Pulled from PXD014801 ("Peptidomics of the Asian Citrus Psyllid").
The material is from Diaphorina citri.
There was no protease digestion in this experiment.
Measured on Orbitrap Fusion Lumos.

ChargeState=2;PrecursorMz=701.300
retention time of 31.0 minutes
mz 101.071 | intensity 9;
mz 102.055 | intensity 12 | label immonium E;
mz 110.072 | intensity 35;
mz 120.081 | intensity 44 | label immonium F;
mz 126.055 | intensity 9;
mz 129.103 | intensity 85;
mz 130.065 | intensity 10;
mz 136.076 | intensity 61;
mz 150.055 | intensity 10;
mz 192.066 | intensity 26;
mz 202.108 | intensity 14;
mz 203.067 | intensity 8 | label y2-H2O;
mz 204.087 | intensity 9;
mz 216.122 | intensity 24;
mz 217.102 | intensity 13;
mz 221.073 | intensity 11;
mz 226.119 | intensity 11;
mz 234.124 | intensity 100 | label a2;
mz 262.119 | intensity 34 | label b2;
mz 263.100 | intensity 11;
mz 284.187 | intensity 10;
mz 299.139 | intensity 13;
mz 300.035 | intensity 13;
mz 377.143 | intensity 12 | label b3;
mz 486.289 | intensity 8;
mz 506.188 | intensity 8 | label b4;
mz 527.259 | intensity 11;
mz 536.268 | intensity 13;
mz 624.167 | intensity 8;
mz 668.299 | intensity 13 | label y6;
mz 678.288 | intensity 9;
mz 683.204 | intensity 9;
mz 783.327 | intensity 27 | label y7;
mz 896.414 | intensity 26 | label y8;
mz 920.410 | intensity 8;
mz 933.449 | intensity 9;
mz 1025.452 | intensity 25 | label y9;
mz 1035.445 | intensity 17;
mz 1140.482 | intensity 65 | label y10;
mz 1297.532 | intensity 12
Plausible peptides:
#1 NFDEIDRSGFDS [99%]
Mods: none; Elemental formula: C59H84N16O24; Share of listed intensity explained: 44%; Bond coverage: 5 of 11; Residues whose order the peaks leave open: N1-F2, R7-S12